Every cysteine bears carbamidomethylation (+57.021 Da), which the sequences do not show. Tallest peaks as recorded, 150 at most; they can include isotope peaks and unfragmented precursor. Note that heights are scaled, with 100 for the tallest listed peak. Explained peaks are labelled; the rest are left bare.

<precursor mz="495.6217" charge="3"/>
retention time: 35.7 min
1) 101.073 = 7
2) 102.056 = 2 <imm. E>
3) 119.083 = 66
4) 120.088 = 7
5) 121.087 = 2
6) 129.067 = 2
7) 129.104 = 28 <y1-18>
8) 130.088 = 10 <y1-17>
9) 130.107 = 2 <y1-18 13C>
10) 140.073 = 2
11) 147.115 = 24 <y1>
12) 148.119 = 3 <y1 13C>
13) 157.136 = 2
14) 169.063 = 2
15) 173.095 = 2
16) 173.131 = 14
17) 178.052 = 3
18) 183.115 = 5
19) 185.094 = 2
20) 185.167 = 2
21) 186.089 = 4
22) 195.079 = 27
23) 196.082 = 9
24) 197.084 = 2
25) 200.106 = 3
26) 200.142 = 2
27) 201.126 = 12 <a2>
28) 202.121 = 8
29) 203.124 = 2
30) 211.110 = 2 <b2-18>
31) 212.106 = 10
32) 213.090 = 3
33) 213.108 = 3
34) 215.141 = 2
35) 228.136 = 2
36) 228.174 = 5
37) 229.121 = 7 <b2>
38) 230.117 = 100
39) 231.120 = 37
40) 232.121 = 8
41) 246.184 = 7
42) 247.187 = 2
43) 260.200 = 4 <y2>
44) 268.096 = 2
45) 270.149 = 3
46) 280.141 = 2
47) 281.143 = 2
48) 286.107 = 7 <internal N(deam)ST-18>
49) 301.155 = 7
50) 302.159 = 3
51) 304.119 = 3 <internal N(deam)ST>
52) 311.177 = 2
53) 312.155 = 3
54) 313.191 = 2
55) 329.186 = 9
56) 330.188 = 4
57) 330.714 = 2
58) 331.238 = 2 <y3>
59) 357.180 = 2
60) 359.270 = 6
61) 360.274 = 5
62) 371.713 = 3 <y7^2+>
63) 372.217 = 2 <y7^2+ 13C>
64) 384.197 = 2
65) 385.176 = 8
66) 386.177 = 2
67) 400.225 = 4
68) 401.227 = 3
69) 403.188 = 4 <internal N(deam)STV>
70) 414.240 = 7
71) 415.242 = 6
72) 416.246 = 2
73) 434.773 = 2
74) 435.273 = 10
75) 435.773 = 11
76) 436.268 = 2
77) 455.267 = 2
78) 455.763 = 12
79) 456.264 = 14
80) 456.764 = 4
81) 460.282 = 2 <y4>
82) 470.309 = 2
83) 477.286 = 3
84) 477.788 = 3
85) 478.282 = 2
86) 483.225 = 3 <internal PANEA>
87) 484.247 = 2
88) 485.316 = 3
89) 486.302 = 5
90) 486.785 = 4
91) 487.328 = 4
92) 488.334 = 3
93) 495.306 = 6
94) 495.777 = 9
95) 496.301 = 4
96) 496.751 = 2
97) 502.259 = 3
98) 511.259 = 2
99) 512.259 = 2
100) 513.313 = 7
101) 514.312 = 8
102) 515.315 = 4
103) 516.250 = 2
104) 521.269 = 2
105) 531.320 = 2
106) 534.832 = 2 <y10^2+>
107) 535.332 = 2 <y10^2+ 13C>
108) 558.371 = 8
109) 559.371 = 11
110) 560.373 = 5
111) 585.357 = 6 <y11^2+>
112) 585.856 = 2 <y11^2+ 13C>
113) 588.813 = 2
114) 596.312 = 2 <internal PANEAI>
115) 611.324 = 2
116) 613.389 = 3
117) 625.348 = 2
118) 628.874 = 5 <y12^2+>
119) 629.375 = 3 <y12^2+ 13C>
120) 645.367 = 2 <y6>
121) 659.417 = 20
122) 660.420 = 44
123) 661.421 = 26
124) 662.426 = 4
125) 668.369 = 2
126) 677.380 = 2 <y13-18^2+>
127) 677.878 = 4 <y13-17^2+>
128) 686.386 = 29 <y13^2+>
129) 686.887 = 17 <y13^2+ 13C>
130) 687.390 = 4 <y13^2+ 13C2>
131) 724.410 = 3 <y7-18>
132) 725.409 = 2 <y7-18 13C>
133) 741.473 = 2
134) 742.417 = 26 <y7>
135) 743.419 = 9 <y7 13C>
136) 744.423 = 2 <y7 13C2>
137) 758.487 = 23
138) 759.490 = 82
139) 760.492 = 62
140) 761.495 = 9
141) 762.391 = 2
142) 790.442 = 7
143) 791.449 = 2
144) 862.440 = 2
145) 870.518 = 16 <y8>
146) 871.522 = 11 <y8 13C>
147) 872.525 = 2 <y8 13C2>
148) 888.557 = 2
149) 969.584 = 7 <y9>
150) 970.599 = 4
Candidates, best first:
  LN(deam)STVVKPANEAIK - confident
Formula: C65H113N17O22 | Monoisotopic mass: 1483.8246 Da | Mass error: +12.6 ppm | Cleavages seen: 12 of 13 | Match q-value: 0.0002 | From protein: Large ribosomal subunit protein uL30 (rpmD, A0A2R7ZU34) | Observed mass: 1483.843 Da | Residues the ladder does not order: A9-N10

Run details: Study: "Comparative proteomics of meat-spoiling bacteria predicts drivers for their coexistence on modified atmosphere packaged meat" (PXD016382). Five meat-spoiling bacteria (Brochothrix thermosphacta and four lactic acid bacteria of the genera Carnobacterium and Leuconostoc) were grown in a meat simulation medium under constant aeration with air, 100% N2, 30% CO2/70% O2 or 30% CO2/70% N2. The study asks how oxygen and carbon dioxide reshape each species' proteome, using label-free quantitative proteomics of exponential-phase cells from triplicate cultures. Conditions of this sample: material: bacterial cells; medium: meat simulation medium; time: exponential growth phase. Digestion of the proteins employed trypsin. Instrument = Q Exactive HF-X; fragmentation = HCD.